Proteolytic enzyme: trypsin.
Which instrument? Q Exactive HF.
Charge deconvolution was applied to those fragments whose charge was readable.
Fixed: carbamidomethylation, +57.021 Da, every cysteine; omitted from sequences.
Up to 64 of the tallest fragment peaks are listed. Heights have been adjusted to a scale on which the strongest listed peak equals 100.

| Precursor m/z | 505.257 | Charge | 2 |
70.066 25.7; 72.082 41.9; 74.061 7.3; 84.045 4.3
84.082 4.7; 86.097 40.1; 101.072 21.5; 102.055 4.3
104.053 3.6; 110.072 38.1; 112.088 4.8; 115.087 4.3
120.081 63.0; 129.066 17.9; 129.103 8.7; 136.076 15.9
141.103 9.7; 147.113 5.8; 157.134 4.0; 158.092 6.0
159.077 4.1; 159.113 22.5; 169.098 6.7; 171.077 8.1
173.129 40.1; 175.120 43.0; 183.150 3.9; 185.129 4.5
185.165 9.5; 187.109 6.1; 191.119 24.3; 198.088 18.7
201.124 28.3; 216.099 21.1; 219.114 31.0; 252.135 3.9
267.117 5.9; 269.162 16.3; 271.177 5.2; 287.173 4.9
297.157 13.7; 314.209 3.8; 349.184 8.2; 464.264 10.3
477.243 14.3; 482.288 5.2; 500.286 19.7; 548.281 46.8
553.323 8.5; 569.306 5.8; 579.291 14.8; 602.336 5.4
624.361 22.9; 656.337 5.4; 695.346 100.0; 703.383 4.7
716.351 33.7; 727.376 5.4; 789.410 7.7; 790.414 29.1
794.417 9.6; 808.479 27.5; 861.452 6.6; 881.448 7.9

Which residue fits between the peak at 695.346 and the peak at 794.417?
A residue mass of 99.068, that of valine (V), matches the observed gap of 99.071.

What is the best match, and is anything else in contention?
GASVFAQSSR
Match confidence: very strong

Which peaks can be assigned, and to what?
- y_1, 175.12
- y_3, 349.18
- y_4, 477.24
- y_5, 548.28
- y_6, 695.35
- y_7, 794.42
- y_8, 881.45
- b_2, 129.07
- b_3, 216.10
- y_1-NH3, 158.09
- b_3-H2O, 198.09
- b_4-H2O, 297.16
- a_2, 101.07
- int AS, 159.08
- int SV-CO, 159.11
- int SV-H2O, 169.10
- int SV, 187.11
- int FA-CO, 191.12
- int FA, 219.11
- immonium V, 72.08
- immonium Q-NH3, 84.05
- immonium R-NH3, 112.09
- immonium F, 120.08

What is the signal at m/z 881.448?
m/z 881.448 is due to y_8, that is, the last 8 residues (SVFAQSSR), charge 1+.

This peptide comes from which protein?
D-inositol 3-phosphate glycosyltransferase (tagE1, A0ABY3Z5T1), residues 281 to 290.

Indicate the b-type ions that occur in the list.
b2 and b3.